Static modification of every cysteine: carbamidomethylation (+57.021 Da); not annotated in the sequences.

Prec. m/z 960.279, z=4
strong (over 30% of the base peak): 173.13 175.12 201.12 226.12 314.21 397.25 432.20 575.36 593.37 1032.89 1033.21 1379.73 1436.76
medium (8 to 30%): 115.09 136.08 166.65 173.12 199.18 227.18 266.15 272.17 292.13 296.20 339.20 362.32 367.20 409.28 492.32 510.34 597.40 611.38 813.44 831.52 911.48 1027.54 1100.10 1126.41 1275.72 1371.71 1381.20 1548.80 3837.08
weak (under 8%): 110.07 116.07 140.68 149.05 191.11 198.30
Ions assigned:
m/z 110.07: H immonium
m/z 173.13: a2
m/z 175.12: y1
m/z 199.18: internal-LL-CO
m/z 201.12: b2
m/z 226.12: internal-PQ
m/z 227.18: internal-LL
m/z 272.17: y2
m/z 296.20: b3-H2O
m/z 314.21: b3
m/z 339.20: internal-IPQ
m/z 409.28: b4-H2O
m/z 510.34: b5-H2O
m/z 611.38: b6-H2O
m/z 831.52: y7
m/z 1032.89: y27+++
m/z 1379.73: y24++
m/z 1548.80: y27++
ID: SLLLTTIPQIGSTEWSETLHNLKNMAQFSVLLPR (prob. 60%)

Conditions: Material from Homo sapiens was analysed. Digestion enzyme: trypsin. Fragmentation | HCD.